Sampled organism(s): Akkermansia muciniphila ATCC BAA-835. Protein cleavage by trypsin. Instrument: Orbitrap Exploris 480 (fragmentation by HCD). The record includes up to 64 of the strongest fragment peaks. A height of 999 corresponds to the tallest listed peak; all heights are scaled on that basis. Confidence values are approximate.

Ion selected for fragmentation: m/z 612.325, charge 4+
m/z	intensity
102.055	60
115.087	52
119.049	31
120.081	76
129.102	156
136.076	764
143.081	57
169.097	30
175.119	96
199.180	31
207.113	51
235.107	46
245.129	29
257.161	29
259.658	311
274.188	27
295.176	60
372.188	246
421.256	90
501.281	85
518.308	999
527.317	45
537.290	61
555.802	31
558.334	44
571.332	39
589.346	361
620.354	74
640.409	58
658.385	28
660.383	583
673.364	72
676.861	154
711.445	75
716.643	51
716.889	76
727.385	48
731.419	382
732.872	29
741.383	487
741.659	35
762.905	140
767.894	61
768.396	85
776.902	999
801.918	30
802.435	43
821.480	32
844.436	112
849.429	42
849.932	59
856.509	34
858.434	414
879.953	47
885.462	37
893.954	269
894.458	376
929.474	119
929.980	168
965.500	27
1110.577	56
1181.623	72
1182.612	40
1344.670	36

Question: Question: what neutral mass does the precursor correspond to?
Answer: 2445.271 Da, calculated as (m/z − 1.00728) × 4.

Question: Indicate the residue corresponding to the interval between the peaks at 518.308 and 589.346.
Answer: Delta = 71.038; match: alanine (A) (residue mass 71.037).

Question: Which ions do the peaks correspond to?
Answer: 776.902 -> b15++, 518.308 -> y4+, 136.076 -> imm Y, 660.383 -> y6+, 741.383 -> b14++, 858.434 -> b16++, 731.419 -> y7+, 894.458 -> b17++ iso1, 589.346 -> y5+, 259.658 -> y4++, 893.954 -> b17++, 372.188 -> b4+, 929.980 -> b18++ iso1, 676.861 -> b13++, 929.474 -> b18++, 175.119 -> y1+, 421.256 -> y3+, 501.281 -> y4-NH3+, 768.396 -> b15-NH3++, 120.081 -> b3-H2O++, 767.894 -> b15-H2O++, 295.176 -> y5++, 102.055 -> imm E, 849.932 -> b16-H2O++ iso1, 143.081 -> internal AA, 115.087 -> internal AA-CO, 207.113 -> internal AY-CO, 235.107 -> internal AY, 849.429 -> b16-H2O++, 555.802 -> b11++, 169.097 -> b2-NH3+, 257.161 -> b3+, 732.872 -> b14-NH3++, 245.129 -> internal PF, 274.188 -> y2+

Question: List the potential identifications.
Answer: {"KGADPESVGRLLEEAYAAAPFVR": "99%"}

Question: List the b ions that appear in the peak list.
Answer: b3, b4, b11, b13, b14, b15, b16, b17 and b18.